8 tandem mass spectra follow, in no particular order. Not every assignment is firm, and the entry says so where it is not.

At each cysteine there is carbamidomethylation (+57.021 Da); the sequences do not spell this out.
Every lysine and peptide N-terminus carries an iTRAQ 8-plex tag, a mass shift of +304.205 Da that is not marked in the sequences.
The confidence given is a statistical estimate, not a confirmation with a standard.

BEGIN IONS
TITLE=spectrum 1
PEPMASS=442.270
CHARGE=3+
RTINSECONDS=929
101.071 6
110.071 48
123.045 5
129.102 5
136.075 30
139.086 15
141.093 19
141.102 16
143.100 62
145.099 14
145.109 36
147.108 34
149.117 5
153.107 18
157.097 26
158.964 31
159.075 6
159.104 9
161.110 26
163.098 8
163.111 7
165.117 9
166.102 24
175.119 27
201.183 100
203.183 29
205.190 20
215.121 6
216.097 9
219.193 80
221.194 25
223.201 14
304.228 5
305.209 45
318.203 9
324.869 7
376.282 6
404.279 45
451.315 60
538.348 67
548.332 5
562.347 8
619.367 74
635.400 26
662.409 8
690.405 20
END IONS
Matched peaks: 451.32 y1, 538.35 y2, 635.40 y3, 318.20 y3²⁺, 404.28 b1, 562.35 b3, 619.37 b4, 690.41 b5, 376.28 a1, 662.41 a5, 216.10 internal-TGG, 305.21 intact tag
Likeliest peptide: VTGGAPSK, probability 99%
Calculated mass: 1323.7972 Da
Backbone bonds with an ion: 6 of 7
Stretches of unproven order: T2-G3

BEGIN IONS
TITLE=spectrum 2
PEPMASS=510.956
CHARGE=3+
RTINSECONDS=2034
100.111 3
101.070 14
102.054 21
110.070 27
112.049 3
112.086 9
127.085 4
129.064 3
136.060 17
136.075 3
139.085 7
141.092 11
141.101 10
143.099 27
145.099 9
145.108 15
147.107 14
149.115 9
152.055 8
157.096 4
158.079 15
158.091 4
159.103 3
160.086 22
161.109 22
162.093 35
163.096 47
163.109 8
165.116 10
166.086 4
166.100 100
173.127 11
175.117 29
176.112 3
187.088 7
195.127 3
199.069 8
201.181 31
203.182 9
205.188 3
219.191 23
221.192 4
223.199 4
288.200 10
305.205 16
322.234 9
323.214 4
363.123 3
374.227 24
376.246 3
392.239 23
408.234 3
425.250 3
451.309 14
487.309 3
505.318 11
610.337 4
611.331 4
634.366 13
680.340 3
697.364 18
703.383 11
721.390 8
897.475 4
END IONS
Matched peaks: 175.12 y1, 288.20 y2, 425.25 y3, 610.34 y5, 697.36 y6, 897.48 y8, 392.24 b1, 505.32 b2, 634.37 b3, 721.39 b4, 158.09 y1-NH3, 408.23 y3-NH3, 680.34 y6-NH3, 487.31 b2-H2O, 703.38 b4-H2O, 101.07 imm(Q), 102.05 imm(E), 110.07 imm(H), 112.09 imm(R-NH3)
Likeliest peptide: SIESISGQHLR, probability 99%
Calculated mass: 1529.8469 Da
Backbone bonds with an ion: 9 of 10
Stretches of unproven order: G7-Q8

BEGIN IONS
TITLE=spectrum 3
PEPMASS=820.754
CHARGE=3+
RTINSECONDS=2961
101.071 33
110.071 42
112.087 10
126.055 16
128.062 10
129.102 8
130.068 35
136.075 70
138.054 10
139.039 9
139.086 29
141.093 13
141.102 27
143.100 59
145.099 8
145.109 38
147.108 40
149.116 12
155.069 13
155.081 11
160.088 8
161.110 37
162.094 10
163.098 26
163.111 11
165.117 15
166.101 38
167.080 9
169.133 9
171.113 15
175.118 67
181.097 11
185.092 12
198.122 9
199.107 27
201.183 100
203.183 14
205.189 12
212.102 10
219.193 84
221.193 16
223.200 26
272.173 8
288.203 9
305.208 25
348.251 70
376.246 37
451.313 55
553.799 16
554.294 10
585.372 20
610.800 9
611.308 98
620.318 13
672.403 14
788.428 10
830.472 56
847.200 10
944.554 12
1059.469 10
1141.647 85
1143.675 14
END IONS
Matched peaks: 175.12 y1, 288.20 y2, 585.37 y5, 672.40 y6, 830.47 y8, 1141.65 y11, 376.25 b1, 553.80 b7-H3PO4²⁺, 611.31 b8-H3PO4²⁺, 348.25 a1, 101.07 imm(Q), 112.09 imm(R-NH3), 136.08 imm(Y)
Likeliest peptide: AVRDQYS[+79.9663]DPTISASPSILR, probability 90%
Calculated mass: 2459.2364 Da
Backbone bonds with an ion: 7 of 18
Stretches of unproven order: V2-D8, P9-I11, S12-A13, P15-I17

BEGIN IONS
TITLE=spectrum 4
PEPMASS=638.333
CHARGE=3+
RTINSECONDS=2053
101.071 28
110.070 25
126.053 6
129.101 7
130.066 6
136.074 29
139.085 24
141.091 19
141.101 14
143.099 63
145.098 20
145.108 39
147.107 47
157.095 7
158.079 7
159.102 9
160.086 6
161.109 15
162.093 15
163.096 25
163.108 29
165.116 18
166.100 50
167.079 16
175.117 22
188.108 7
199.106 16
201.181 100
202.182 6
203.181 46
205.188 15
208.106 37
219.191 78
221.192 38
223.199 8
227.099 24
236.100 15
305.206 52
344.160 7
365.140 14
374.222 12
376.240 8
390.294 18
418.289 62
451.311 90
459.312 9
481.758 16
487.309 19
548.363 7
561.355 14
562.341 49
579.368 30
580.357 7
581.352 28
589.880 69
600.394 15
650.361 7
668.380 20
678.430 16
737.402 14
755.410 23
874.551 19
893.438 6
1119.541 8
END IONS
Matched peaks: 451.31 y1, 579.37 y2, 678.43 y3, 418.29 b1, 581.35 b2, 668.38 b3, 755.41 b4, 561.36 y2-H2O, 562.34 y2-NH3, 737.40 b4-H2O, 390.29 a1, 101.07 imm(Q), 136.07 imm(Y), 305.21 intact tag
Likeliest peptide: IYSSSS[+79.9663]PEVQK, probability 80% or IYSSS[+79.9663]SPEVQK, probability 15%
These differ only in where the modification sits.

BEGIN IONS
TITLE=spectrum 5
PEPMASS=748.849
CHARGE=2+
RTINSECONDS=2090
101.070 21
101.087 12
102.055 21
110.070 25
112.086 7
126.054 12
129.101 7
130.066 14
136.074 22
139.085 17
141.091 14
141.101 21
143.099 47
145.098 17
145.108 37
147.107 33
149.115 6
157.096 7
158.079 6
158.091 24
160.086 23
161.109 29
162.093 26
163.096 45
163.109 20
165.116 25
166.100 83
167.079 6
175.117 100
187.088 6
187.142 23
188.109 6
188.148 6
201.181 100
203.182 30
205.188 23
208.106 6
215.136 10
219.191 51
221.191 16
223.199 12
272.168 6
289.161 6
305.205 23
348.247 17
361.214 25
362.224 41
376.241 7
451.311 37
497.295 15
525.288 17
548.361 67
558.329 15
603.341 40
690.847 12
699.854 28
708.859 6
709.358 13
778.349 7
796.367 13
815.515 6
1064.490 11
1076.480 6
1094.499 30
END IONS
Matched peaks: 175.12 y1, 361.21 y3, 603.34 y5, 525.29 b2, 158.09 y1-NH3, 796.37 b5-H3PO4, 497.30 a2, 699.85 prec-H3PO4²⁺, 102.06 imm(E), 112.09 imm(R-NH3), 136.07 imm(Y)
Likeliest peptide: GYSS[+79.9663]DIESVR, probability 50% or GYS[+79.9663]SDIESVR, probability 35%
These differ only in where the modification sits.

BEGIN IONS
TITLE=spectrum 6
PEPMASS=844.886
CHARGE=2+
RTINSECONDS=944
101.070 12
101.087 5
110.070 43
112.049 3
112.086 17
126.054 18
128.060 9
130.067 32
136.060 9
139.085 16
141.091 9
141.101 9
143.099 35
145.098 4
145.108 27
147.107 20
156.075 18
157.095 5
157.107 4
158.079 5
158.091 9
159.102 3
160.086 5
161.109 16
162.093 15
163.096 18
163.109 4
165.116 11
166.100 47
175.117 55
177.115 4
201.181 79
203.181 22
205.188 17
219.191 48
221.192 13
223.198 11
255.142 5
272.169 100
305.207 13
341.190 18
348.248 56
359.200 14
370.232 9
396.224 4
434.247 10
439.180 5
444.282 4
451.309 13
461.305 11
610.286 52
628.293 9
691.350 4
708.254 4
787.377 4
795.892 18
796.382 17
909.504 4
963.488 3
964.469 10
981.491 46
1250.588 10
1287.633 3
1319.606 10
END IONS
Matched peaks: 175.12 y1, 272.17 y2, 708.25 y6, 461.31 b1, 981.49 b7, 1250.59 b10, 157.11 y1-H2O, 158.09 y1-NH3, 255.14 y2-NH3, 341.19 y3-H3PO4, 610.29 y6-H3PO4, 963.49 b7-H2O, 964.47 b7-NH3, 1319.61 b11-H3PO4, 795.89 prec-H3PO4²⁺, 112.09 imm(R-NH3), 305.21 intact tag
Likeliest peptide: RGSFGGDGPDS[+79.9663]PR, probability 90%
Calculated mass: 1687.7622 Da
Backbone bonds with an ion: 5 of 12
Stretches of unproven order: G2-D7, G8-D10

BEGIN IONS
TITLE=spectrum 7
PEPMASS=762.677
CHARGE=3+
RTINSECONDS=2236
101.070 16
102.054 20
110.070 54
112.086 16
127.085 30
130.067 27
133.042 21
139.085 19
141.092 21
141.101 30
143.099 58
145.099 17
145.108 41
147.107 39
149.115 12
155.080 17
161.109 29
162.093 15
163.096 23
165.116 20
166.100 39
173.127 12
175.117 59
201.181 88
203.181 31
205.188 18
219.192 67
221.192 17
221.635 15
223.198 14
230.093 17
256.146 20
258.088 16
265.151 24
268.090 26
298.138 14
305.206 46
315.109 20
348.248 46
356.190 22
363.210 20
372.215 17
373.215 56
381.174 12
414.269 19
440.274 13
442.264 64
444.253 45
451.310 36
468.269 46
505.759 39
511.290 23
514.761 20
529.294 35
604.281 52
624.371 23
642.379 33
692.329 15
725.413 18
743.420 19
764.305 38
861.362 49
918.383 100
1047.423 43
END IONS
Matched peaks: 175.12 y1, 373.22 y3, 444.25 y4, 604.28 y5, 764.31 y6, 861.36 y7, 918.38 y8, 1047.42 y9, 442.26 b1, 221.64 b1²⁺, 529.29 b2, 265.15 b2²⁺, 642.38 b3, 743.42 b4, 372.22 b4²⁺, 356.19 y3-NH3, 511.29 b2-H2O, 256.15 b2-H2O²⁺, 624.37 b3-H2O, 725.41 b4-H2O, 363.21 b4-H2O²⁺, 514.76 b7-H3PO4²⁺, 414.27 a1, 127.09 internal-GP-CO, 155.08 internal-GP, 230.09 internal-PC-CO, 258.09 internal-PC, 315.11 internal-GPC, 102.05 imm(E), 110.07 imm(H), 112.09 imm(R-NH3), 133.04 imm(C(cam)), 305.21 intact tag
Likeliest peptide: HSITTS[+79.9663]DLEGPCCAPTR, probability 70% or HSITT[+79.9663]SDLEGPCCAPTR, probability 25%
These differ only in where the modification sits.

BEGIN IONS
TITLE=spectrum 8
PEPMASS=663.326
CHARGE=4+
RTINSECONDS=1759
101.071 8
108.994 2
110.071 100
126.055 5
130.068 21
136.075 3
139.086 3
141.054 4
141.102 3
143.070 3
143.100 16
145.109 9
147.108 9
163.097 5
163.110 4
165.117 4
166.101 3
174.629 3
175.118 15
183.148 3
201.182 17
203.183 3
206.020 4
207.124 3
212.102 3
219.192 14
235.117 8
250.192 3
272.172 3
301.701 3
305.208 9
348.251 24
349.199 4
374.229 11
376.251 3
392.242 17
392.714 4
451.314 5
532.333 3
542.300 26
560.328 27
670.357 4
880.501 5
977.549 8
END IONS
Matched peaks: 175.12 y1, 542.30 y5, 670.36 y6, 880.50 y8, 977.55 y9, 392.24 b1, 560.33 b3, 349.20 b4²⁺, 392.71 b5²⁺, 532.33 a3, 207.12 internal-PH-CO, 212.10 internal-PN, 235.12 internal-PH, 101.07 imm(Q), 110.07 imm(H), 136.08 imm(Y), 305.21 intact tag
Likeliest peptide: SPAHSPNYGGPHS[+79.9663]PPLQPGVNR, probability 70% or SPAHSPNY[+79.9663]GGPHSPPLQPGVNR, probability 10% or SPAHS[+79.9663]PNYGGPHSPPLQPGVNR, probability 5%
These differ only in where the modification sits.

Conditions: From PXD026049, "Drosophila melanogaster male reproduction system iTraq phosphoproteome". The sample was obtained from Drosophila melanogaster. The study asks how Wolbachia (wMel) infection changes the phosphoproteome of the male reproductive system of Drosophila melanogaster, in relation to spermatogenesis. Male reproductive systems from Wolbachia-infected flies and uninfected (Wolbachia-free) flies were compared in three biological replicates each using iTRAQ labelling and phosphopeptide enrichment. Proteins were subjected to digestion with trypsin. These are HCD spectra acquired on Q Exactive HF.